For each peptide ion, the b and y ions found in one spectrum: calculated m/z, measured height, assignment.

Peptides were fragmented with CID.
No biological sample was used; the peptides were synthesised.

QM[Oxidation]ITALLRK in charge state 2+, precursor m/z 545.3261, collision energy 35
265.195 3 y4^2+
276.101 365 b2
303.214 200 y2
351.237 63 y6^2+
389.185 136 b3
407.779 102 y7^2+
416.298 357 y3
472.273 999 b8^2+
481.297 322 y8^2+
490.233 87 b4
529.382 606 y4
561.270 29 b5
600.419 288 y5
674.354 105 b6
701.467 445 y6
787.438 62 b7
814.551 459 y7
943.539 186 b8
961.586 113 y8

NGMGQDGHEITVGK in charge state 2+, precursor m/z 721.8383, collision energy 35
204.134 83 y2
303.112 428 b3
303.203 428 y3
360.134 61 b4
392.222 12 y7^2+
399.153 11 b8^2+
404.250 564 y4
420.732 33 y8^2+
478.246 46 y9^2+
488.192 220 b5
517.334 332 y5
520.217 71 b10^2+
542.275 81 y10^2+
570.741 772 b11^2+
570.786 772 y11^2+
603.219 286 b6
620.275 37 b12^2+
636.306 760 y12^2+
646.377 390 y6
648.786 75 b13^2+
660.241 71 b7
664.817 761 y13^2+
783.436 123 y7
797.299 171 b8
840.457 780 y8
926.342 322 b9
955.484 624 y9
1039.426 735 b10
1083.543 127 y10
1140.474 999 b11
1140.564 999 y11
1239.542 588 b12
1271.605 44 y12
1296.564 208 b13
1328.626 2 y13

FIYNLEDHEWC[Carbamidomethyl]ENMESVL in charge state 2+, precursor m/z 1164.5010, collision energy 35
424.223 4 b3
447.245 33 y4
538.266 22 b4
578.285 45 y5
581.264 22 b9^2+
651.350 54 b5
674.304 27 b10^2+
692.328 22 y6
717.295 8 y11^2+
754.319 26 b11^2+
780.393 80 b6
818.840 91 b12^2+
821.371 65 y7
839.330 26 y13^2+
875.862 162 b13^2+
895.420 85 b7
895.872 85 y14^2+
941.382 636 b14^2+
952.893 20 y15^2+
981.402 237 y8
1005.904 808 b15^2+
1032.479 220 b8
1034.425 204 y16^2+
1049.419 584 b16^2+
1090.967 169 y17^2+
1098.954 999 b17^2+
1296.524 62 y10
1347.600 797 b10
1433.582 57 y11
1507.631 299 b11
1548.609 72 y12
1636.674 548 b12
1677.652 63 y13
1750.717 297 b13
1790.736 14 y14
1881.757 314 b14
1904.779 28 y15

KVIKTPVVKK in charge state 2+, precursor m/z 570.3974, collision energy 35
228.171 268 b2
275.208 102 y2
334.229 4 b6^2+
341.255 129 b3
374.276 121 y3
383.763 10 b7^2+
433.297 24 b8^2+
456.816 471 y8^2+
469.350 127 b4
473.345 37 y4
497.345 503 b9^2+
506.350 905 y9^2+
570.397 28 y5
667.450 2 b6
671.445 265 y6
766.519 149 b7
799.540 204 y7
865.587 432 b8
912.624 999 y8
993.682 245 b9
1011.693 198 y9